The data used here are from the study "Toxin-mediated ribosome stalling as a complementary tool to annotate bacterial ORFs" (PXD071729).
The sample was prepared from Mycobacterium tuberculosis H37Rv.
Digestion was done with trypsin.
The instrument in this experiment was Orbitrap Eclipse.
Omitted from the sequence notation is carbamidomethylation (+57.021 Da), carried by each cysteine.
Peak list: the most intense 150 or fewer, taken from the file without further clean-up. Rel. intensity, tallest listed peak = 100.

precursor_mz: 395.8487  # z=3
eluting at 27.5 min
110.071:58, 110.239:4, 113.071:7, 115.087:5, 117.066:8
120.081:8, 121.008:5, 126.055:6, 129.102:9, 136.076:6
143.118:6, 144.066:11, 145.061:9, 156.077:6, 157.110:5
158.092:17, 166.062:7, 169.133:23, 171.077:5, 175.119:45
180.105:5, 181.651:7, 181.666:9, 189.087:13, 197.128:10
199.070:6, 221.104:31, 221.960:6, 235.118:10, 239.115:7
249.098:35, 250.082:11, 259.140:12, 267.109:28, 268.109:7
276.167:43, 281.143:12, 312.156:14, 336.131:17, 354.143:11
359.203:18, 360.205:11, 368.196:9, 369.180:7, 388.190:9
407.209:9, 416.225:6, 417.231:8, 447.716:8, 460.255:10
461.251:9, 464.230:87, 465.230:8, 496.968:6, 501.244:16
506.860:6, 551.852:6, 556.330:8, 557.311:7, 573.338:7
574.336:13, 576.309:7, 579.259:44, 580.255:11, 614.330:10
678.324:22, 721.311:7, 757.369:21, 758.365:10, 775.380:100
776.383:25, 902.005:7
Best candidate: GSEHPVDGMTR
Assignment confidence: 0.99
Lower-ranked matches: none
Elemental formula: C47H76N16O18S; Precursor error: -0.1 ppm; Explained intensity: 65%; Protein match: Phospholipase C B (plcB, P9WIB3); Residues: 2-12; Organism: Mycobacterium tuberculosis; Measured neutral mass: 1184.524 Da
Marked peaks:
  775.380 y7+
  464.230 y4+
  110.071 imm H
  175.119 y1+
  579.259 y5+
  276.167 y2+
  249.098 internal-EH-H2O
  267.109 internal-EH
  776.383 y7+ 13C
  169.133 internal-PV-CO
  678.324 y6+
  757.369 y7-H2O+
  158.092 y1-NH3+
  336.131 internal-SEH-H2O
  312.156 internal-PVD
  259.140 y2-NH3+
  354.143 internal-SEH
  235.118 internal-HP
  197.128 internal-PV
  388.190 y7++
  145.061 b2+
  407.209 y3+
  465.230 y4+ 13C
  117.066 a2+
  447.716 y8-H2O++
  369.180 internal-PVDG
  239.115 internal-EH-CO
  268.109 internal-EH 13C
  157.110 y1-H2O+